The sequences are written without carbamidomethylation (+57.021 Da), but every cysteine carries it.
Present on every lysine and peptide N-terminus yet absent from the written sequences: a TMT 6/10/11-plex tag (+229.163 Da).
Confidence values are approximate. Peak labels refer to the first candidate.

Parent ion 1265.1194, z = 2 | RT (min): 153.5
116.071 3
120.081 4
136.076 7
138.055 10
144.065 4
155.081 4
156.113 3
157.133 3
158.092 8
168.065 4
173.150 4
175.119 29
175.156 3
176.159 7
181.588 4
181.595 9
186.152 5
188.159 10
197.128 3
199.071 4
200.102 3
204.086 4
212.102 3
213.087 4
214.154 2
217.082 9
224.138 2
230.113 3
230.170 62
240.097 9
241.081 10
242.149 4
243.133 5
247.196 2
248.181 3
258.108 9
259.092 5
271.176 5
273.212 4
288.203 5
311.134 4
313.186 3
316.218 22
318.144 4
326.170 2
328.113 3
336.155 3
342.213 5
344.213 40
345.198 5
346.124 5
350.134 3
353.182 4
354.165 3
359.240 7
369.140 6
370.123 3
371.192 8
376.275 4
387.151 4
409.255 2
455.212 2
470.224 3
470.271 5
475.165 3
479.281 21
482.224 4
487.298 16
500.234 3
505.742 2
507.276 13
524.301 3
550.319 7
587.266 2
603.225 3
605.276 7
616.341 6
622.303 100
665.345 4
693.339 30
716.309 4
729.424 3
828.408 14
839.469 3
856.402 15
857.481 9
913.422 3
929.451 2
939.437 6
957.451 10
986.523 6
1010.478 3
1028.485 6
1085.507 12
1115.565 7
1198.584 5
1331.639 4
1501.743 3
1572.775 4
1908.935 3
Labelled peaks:
- y1 +R, 175.119
- y2 +L, 288.203
- y3 +A, 359.240
- y4 +Q, 487.298
- y5 +E, 616.341
- y6 +L, 729.424
- y7 +Q, 857.481
- y8 +E, 986.523
- y9 +E, 1115.565
- y11 +SE, 1331.639
- y13 +GL, 1501.743
- y14 +A, 1572.775
- b1 +N, 344.213
- b2 +Y, 507.276
- b3 +D, 622.303
- b4 +A, 693.339
- b5 +Y, 856.402
- b6 +T, 957.451
- b7 +A, 1028.485
- b8 +G, 1085.507
- b9 +L, 1198.584
- y1-NH3, 158.092
- y2-NH3, 271.176
- y3-NH3, 342.213
- y4-NH3, 470.271
- y7-H2O, 839.469
- y15-H2O^2, 828.408
- b3-NH3, 605.276
- b6-H2O, 939.437
- b7-H2O, 1010.478
- a1, 316.218
- a2, 479.281
- a4, 665.345
- a6, 929.451
- SE-H2O internal, 199.071
- QA internal, 200.102
- TAG-H2O internal, 212.102
- QL-CO internal, 214.154
- SE internal, 217.082
- TAG internal, 230.113
- EQ-H2O internal, 240.097
- EE-H2O internal, 241.081
- QL internal, 242.149
- LE internal, 243.133
- EQ internal, 258.108
- EE internal, 259.092
- QAL internal, 313.186
- AYT-H2O internal, 318.144
- SEE-H2O internal, 328.113
- AYT internal, 336.155
- SEE internal, 346.124
- YDA internal, 350.134
- EQL-H2O internal, 353.182
- EEQ-H2O internal, 369.140
- EQL internal, 371.192
- EEQ internal, 387.151
- SEEE internal, 475.165
- EEQL internal, 500.234
- Imm-Y, 136.076
- cleaved tag, 230.170
Call: NYDAYTAGLSEEEQLEQALR, 0.99
Formula: C106[13C]4H170N27[15N]O40; Calculated monoisotopic mass: 2528.2234 Da; Precursor mass error: +0.3 ppm; Explained intensity: 80%; Bonds covered: 18 of 19; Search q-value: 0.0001

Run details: The origin of the sample is Sus scrofa domesticus. The sample: material: lung tissue; tmt mix: control and hydrogen sulfide inhalation lung samples; fraction: fraction 4. Cleaved with trypsin. Spectra were recorded on Orbitrap Fusion Lumos using HCD fragmentation.